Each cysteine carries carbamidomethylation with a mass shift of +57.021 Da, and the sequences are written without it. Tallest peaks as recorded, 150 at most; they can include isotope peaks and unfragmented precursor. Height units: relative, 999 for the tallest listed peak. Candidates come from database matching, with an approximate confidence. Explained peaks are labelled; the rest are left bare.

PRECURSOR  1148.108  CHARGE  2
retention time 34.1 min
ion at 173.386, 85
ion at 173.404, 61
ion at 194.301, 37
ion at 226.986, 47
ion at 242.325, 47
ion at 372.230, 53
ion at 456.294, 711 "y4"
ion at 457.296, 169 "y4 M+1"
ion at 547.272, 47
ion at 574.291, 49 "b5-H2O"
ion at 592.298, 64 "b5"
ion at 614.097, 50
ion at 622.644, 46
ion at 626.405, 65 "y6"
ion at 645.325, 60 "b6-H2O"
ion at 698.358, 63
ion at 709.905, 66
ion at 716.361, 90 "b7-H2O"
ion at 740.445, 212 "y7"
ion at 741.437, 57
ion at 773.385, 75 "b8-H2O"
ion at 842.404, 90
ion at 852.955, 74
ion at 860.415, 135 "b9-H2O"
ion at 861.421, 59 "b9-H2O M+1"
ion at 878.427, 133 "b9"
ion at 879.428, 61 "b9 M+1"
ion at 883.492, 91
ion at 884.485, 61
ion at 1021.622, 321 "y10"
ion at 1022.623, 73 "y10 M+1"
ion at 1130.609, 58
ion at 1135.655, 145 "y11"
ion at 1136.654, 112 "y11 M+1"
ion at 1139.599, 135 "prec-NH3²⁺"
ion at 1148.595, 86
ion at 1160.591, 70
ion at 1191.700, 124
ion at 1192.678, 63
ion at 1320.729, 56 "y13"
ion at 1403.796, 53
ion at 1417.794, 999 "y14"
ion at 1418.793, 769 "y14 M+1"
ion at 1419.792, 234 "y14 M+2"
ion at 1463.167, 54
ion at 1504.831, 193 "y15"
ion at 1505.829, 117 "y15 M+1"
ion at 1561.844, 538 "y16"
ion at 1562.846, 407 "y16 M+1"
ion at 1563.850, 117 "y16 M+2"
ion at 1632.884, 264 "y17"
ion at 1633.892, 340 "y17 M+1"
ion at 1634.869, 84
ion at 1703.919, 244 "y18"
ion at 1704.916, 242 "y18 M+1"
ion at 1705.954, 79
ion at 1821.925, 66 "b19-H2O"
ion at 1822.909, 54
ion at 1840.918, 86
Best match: FETTLAAGSPGQNPAINAVPAIR (confident, 99%)
PTMs: none
Formula: C101H163N29O32
Share of listed intensity explained: 80%
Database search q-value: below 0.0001
Observed mass: 2294.201 Da
Cleavage: one end was not made by the enzyme
Order not fixed by the main ion series: F1-L5, G11-Q12, P14-I16, A18-V19, P20-R23

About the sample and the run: Organism: Ferrimicrobium acidiphilum DSM 19497. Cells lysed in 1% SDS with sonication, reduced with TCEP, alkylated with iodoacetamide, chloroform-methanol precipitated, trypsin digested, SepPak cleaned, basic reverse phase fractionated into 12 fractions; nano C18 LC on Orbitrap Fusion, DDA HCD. Recorded for this sample: run type: fraction series; strain: DSM 19497; material: cells; fraction: basic reverse phase fraction 11. Proteolysis: trypsin. Fragmentation: HCD; instrument: Orbitrap Fusion.